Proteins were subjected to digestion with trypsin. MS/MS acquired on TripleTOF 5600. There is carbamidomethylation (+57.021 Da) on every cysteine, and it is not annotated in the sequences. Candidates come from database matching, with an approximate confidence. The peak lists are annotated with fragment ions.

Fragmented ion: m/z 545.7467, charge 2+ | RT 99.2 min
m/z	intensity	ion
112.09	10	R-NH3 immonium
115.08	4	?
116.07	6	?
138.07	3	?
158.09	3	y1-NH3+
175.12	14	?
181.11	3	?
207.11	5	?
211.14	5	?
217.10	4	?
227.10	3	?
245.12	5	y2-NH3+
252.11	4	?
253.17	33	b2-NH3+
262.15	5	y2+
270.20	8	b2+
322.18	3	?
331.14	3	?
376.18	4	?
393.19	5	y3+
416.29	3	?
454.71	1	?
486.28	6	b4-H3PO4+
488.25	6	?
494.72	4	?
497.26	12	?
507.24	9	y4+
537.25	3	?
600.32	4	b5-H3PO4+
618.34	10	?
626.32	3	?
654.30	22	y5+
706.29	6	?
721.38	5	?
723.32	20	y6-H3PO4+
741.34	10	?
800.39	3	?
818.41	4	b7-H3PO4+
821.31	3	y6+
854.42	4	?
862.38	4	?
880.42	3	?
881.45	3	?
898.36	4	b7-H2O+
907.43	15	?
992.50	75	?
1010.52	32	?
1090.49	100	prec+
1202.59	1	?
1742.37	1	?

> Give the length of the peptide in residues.
Number of residues: 8.

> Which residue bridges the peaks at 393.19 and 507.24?
The interval measures 114.05 and matches asparagine (N), residue mass 114.04.

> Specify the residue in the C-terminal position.
Arginine, written R.

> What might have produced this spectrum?
#1 LRS[+79.9663]FNMSR, 0.99

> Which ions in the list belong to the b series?
b2.